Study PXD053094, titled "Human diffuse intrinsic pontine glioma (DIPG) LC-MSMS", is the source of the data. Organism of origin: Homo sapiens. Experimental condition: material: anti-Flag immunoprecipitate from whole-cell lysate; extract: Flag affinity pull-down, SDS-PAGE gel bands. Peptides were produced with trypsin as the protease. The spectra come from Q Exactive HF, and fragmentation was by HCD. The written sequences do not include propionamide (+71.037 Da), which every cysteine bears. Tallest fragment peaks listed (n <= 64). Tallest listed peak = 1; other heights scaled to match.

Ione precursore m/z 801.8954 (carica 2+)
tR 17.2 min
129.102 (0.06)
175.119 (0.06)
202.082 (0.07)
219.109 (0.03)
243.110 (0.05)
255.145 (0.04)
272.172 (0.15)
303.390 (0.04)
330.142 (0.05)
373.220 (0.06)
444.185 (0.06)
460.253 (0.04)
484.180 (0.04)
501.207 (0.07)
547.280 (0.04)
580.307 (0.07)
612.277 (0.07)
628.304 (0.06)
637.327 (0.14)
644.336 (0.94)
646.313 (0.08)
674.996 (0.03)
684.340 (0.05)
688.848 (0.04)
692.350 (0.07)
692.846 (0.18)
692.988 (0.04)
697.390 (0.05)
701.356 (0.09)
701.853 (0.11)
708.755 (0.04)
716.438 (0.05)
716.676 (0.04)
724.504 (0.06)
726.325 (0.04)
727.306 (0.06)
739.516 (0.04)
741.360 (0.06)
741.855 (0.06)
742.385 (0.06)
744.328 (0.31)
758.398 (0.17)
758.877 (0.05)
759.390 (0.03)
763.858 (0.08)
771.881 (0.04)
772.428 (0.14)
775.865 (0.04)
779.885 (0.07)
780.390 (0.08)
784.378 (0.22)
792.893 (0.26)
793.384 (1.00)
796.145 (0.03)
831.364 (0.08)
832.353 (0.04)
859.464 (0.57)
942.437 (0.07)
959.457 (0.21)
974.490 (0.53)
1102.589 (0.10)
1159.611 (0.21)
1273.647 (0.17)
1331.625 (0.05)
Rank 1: SNQNGKDSKPSSTPR, 0.99
Share of listed intensity explained: 78%; Cleavages seen: 13 of 14; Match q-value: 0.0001; Species: Homo sapiens; Observed mass: 1601.776 Da; Residues whose order the peaks leave open: S1-N2
Ion assignments: 793.384 precursor-NH3++, 644.336 y6, 859.464 y8, 974.490 y9, 744.328 b7, 792.893 precursor-H2O++, 959.457 b9, 1159.611 y11, 692.846 y13-NH3++, 1273.647 y12, 272.172 y2, 637.327 y12++, 772.428 y7, 701.853 y13++ M+1, 1102.589 y10, 701.356 y13++, 831.364 b8, 202.082 b2, 501.207 b5, 692.350 y13-H2O++, 942.437 b9-NH3, 580.307 y11++, 612.277 b6-NH3, 727.306 b7-NH3, 175.119 y1, 444.185 b4, 373.220 y3, 330.142 b3, 243.110 internal NQ, 1331.625 b13, 460.253 y4, 726.325 b7-H2O, 547.280 y5, 484.180 b5-NH3, 255.145 y2-NH3